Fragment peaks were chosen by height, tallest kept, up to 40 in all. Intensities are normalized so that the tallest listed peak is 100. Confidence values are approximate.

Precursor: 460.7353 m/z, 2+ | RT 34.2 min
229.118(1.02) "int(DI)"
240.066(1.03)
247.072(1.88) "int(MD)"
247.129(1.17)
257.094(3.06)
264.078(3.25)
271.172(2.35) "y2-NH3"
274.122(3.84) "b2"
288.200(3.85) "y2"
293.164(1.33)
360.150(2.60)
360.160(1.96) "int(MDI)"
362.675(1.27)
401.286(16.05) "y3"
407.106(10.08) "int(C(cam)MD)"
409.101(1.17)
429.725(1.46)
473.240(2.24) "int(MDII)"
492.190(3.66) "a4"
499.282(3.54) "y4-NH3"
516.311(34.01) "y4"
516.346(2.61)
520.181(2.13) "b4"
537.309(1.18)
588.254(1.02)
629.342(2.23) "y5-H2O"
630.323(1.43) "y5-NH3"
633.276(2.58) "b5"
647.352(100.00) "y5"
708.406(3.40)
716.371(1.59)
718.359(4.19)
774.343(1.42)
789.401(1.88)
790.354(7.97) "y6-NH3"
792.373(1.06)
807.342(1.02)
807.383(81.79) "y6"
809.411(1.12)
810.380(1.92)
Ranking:
  LC(cam)MDIIR: 99%
Modified residues: carbamidomethylation on C2; Theoretical neutral mass: 919.4619 Da; Mass error: -6.4 ppm; Share of listed intensity explained: 88%; Bonds covered: 5 of 6; Protein match: ATP-dependent Clp protease ATP-binding subunit ClpX (clpX, B8GX14); Location: 43-49; Taxon: Caulobacter vibrioides; Order not fixed by the main ion series: I6-R7

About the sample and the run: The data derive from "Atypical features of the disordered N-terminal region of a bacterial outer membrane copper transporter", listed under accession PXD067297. The sample derives from Caulobacter vibrioides NA1000. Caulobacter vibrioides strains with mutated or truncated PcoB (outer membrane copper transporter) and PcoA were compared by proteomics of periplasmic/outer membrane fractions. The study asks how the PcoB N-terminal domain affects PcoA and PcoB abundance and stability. Sample details: strain: NA1000; medium: PYE. The protein sample was treated with trypsin for digestion. Instrument = timsTOF Pro.